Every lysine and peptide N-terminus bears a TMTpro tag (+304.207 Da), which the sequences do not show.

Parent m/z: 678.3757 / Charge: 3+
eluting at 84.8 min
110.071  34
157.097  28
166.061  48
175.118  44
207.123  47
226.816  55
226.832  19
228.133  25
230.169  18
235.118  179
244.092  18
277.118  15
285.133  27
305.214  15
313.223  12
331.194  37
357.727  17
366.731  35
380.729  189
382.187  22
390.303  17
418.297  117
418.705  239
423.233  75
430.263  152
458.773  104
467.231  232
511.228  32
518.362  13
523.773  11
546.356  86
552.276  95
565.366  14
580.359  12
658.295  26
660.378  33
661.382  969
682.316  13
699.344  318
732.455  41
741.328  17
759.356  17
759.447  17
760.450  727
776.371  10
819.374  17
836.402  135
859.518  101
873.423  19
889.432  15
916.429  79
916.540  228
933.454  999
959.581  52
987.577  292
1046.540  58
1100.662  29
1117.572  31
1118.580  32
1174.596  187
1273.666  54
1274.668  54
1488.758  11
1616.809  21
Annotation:
110.071 → imm. H
157.097 → internal-VG
175.118 → y1
207.123 → internal-PH-CO
228.133 → internal-VGA
235.118 → internal-PH
244.092 → internal-GAD
277.118 → internal-FE
285.133 → internal-HF
305.214 → cleaved tag
382.187 → internal-PHF
390.303 → a1
418.297 → b1
418.705 → y6++
423.233 → y3
467.231 → y7++
511.228 → internal-PHFE
518.362 → a3
523.773 → y8++
546.356 → b3
552.276 → y4
658.295 → internal-PHFEF
661.382 → b4
682.316 → y5-NH3
699.344 → y5
732.455 → a5
760.450 → b5
819.374 → y6-NH3
836.402 → y6
859.518 → b6
916.429 → y7-NH3
916.540 → b7
933.454 → y7
959.581 → a8
987.577 → b8
1046.540 → y8
1100.662 → b9
1117.572 → y9
1118.580 → y9 iso1
1174.596 → y10
1273.666 → y11
1274.668 → y11 iso1
Leading candidate: LGADVVGAIPHFEFTR (99%)
Modifications: only the fixed ones; Calculated mass: 2032.1067 Da; Cleavages seen: 13 of 15; Neutral mass: 2032.105 Da

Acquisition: Cleavage enzyme: trypsin. For these measurements the instrument was Orbitrap Fusion Lumos.